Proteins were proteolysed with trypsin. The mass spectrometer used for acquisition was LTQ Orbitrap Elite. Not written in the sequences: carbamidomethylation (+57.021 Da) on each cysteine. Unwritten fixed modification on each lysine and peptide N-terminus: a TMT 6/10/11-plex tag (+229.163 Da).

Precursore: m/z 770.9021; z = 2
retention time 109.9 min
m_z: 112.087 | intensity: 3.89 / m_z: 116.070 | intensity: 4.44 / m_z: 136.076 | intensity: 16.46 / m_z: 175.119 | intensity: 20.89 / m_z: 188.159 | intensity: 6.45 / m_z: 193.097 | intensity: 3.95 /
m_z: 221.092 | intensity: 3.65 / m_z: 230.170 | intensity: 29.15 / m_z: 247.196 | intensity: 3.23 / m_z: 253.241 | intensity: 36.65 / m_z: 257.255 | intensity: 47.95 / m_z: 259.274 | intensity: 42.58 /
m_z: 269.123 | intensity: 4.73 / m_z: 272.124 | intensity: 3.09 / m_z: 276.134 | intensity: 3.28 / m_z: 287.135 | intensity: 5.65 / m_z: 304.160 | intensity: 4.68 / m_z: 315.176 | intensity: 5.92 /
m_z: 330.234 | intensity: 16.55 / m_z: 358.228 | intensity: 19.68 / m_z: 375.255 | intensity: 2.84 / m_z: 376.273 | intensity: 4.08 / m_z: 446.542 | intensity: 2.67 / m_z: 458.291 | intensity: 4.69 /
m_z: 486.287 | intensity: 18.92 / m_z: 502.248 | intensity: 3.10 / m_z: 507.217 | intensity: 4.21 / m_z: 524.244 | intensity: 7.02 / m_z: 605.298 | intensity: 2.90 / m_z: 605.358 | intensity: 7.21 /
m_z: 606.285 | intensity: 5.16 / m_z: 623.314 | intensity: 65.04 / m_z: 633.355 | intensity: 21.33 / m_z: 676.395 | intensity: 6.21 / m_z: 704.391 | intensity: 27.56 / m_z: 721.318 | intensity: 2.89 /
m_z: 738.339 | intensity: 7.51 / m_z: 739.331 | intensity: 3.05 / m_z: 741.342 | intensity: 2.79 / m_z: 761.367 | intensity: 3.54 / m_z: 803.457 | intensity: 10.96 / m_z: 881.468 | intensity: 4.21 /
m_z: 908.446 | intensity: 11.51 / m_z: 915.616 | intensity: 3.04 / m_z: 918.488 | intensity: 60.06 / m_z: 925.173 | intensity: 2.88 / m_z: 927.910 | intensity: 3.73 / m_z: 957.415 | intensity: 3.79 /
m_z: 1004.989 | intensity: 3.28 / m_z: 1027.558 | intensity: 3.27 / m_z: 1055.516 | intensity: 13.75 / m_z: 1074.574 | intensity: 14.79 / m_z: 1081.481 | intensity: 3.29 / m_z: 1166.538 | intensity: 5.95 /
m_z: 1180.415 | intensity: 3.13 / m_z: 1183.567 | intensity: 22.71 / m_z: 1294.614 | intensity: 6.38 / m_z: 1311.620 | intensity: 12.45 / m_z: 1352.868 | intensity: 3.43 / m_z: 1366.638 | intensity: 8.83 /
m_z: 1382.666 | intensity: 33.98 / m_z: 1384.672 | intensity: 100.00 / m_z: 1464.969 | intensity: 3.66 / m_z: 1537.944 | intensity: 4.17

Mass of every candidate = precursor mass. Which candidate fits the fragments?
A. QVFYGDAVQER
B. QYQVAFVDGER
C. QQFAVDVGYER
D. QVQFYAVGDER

C. Matched b and y ions per candidate: 4 for A, 4 for B, 15 for C and 4 for D.

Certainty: 99%
Identified fragments:
mz,ion
112.087,immonium R-17
136.076,immonium Y
175.119,y1
193.097,internal GY-28
221.092,internal GY
230.170,whole tag
272.124,internal DVG
276.134,internal QF
287.135,y2-17
304.160,y2
330.234,a1
358.228,b1
458.291,a2
486.287,b2
507.217,y4-17
524.244,y4
605.298,y5-18
605.358,a3
606.285,y5-17
623.314,y5
633.355,b3
676.395,a4
704.391,b4
721.318,y6-17
738.339,y6
803.457,b5
908.446,y8
918.488,b6
1055.516,y9
1074.574,b8
1166.538,y10-17
1183.567,y10